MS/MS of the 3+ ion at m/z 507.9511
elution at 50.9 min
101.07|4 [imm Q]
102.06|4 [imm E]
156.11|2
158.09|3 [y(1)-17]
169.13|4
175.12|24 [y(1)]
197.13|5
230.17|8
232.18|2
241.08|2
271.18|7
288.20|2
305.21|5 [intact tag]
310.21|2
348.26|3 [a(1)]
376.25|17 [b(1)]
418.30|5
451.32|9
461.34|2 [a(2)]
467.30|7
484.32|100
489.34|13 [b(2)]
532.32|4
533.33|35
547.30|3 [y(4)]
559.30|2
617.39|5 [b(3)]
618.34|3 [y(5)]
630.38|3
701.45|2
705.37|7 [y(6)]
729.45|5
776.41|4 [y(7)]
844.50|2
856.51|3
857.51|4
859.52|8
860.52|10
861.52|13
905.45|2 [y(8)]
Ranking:
* [+304.2071]-AIQEASAC[+57.0215]IVR: fairly confident, 95%
PTMs: a TMTpro tag on the N-terminus and carbamidomethylation on C8; Calculated mass: 1520.8306 Da; Precursor mass error: +0.6 ppm; Share of listed intensity explained: 29%; Bonds covered: 8 of 10; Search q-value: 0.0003

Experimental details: Source organism: Arabidopsis thaliana. The sample: material: seedlings; medium: MS solid medium. The peptides come from proteins digested with trypsin. Spectra from Q Exactive HF, fragmentation method HCD.